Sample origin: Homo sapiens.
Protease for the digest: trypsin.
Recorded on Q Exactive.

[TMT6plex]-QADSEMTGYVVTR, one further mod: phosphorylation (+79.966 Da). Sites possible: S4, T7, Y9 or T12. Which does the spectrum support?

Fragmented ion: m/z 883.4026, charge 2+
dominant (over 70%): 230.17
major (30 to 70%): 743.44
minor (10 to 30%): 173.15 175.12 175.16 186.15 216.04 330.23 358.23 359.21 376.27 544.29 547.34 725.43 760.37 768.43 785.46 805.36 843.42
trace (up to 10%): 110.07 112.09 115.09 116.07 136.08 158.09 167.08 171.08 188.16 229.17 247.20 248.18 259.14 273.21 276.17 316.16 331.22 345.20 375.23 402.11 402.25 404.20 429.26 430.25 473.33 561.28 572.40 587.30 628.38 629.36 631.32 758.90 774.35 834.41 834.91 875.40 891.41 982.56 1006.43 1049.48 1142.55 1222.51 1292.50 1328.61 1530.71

The answer is Y9, corresponding to [TMT6plex]-QADSEMTGY[Phospho]VVTR. With the modification on Y9 there is a fit to y6 at 774.35 and b8 at 1049.48; with it on T7 there is not. It is Y9, and not T12, that fits y2 at 276.17, y3 at 375.23 and b9 at 1292.50. Localization to Y9 is in line with b5 at 760.37, b6 at 891.41 and b8 at 1049.48; localization to S4 is not.

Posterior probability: 0.99
Fragment ions: 230.17 (intact tag) | 175.12 (y1) | 544.29 (b3) | 358.23 (b1) | 760.37 (b5) | 330.23 (a1) | 216.04 (immonium Y(ph)) | 1049.48 (b8) | 276.17 (y2) | 1222.51 (y10) | 112.09 (immonium R-NH3) | 158.09 (y1-NH3) | 891.41 (b6) | 402.11 (internal-TGY[Phospho]) | 429.26 (b2) | 631.32 (b4) | 259.14 (y2-NH3) | 834.91 (parent-H3PO4 2+ isotope) | 1292.50 (b9) | 375.23 (y3) | 774.35 (y6) | 1006.43 (y8) | 834.41 (parent-H3PO4 2+) | 136.08 (immonium Y) | 875.40 (y7)